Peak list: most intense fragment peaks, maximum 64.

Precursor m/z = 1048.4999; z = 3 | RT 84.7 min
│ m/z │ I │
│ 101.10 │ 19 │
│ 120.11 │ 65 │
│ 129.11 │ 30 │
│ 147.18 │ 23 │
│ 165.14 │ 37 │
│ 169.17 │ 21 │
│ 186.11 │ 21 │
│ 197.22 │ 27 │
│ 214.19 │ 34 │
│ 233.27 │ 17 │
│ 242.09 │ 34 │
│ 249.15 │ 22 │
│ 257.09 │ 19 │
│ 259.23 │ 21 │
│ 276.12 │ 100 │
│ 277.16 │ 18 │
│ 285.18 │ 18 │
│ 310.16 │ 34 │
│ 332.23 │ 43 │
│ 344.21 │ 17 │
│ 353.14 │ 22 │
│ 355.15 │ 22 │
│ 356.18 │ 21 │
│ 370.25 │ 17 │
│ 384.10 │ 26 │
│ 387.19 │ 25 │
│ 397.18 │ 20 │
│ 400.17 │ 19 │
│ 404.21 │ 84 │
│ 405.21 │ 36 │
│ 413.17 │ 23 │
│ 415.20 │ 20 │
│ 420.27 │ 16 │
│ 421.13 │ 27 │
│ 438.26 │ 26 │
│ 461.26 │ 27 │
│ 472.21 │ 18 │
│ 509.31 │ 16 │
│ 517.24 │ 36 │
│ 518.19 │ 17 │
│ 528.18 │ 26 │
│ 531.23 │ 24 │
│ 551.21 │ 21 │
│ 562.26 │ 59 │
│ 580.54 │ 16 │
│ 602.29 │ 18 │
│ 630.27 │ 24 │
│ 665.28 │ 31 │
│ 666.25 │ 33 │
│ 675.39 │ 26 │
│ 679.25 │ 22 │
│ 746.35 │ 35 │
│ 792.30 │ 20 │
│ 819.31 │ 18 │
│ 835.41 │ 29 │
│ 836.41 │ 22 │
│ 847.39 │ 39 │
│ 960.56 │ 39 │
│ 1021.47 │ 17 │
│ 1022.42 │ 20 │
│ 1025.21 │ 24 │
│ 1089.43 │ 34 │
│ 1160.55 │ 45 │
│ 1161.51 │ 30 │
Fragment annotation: 147.18 y1, 332.23 y3, 461.26 y4, 562.26 y5, 675.39 y6, 746.35 y7, 847.39 y8, 960.56 y9, 1089.43 y10, 1160.55 y11, 819.31 y15 2+, 1025.21 y19 2+, 129.11 y1-H2O, 257.09 y2-H2O, 384.10 b4-H2O, 679.25 b6-NH3, 792.30 b7-NH3, 120.11 imm. F, 1161.51 y11 isotope
Peptide call: ADNTM[Oxidation]FIGNDPVTDDTM[Oxidation]IAELTALTEGKK, fairly confident
PTMs: oxidation on M5 and oxidation on M17
Elemental formula: C132H215N33O51S2
Intensity explained: 34%

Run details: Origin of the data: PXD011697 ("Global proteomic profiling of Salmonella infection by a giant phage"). In terms of species, the sample is from Salmonella phage SPN3US. Recorded for this sample: material: cells; medium: M9CA medium with glucose. Digestion protease: trypsin. Measurements were performed with Orbitrap Fusion Lumos as the instrument. Low-resolution MS/MS; allow 0.5 m/z on fragment masses.